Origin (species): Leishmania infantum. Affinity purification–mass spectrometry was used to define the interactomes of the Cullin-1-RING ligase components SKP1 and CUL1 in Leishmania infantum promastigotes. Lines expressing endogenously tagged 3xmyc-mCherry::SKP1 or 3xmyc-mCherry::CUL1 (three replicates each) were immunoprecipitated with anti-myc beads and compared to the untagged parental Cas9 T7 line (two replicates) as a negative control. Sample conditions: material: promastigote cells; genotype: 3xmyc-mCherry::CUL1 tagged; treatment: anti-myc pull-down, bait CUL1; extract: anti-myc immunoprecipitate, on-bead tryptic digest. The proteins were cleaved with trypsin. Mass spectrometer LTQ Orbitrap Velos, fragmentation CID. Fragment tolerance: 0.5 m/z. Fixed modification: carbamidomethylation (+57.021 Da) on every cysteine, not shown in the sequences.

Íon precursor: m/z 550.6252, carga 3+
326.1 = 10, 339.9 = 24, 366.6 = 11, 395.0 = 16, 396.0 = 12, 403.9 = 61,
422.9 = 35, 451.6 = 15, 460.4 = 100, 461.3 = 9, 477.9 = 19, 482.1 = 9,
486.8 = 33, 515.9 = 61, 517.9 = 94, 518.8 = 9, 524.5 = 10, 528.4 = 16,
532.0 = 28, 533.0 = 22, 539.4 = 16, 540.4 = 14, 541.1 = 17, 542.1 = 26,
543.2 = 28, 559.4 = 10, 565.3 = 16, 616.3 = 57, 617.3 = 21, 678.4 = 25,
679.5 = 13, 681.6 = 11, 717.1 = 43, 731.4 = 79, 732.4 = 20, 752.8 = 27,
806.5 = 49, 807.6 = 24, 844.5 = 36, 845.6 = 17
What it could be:
1) AHVQEIQIN[Deamidated]GGNVAAK - 98%
Calculated monoisotopic mass: 1648.8533 Da | Share of listed intensity explained: 71% | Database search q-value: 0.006 | Protein match: Ribosomal_protein_L3_-_putative (LINF_320038800, A0A6L0XSA3) | Protein's organism: Leishmania infantum | Measured neutral mass: 1648.854 Da | Order taken from the database: A1-E5, G11-V13, A15-K16
Assignments:
* 339.9 = b6^2
* 366.6 = y8^2
* 403.9 = b7^2
* 422.9 = y9^2
* 460.4 = b8^2
* 486.8 = y10^2
* 517.9 = b9^2
* 543.2 = y11^2
* 559.4 = y6
* 565.3 = b5
* 616.3 = y7
* 617.3 = y7 M+1
* 678.4 = b6
* 679.5 = b6 M+1
* 681.6 = b13^2
* 717.1 = b14^2
* 731.4 = y8
* 732.4 = y8 M+1
* 806.5 = b7
* 807.6 = b7 M+1
* 844.5 = y9
* 845.6 = y9 M+1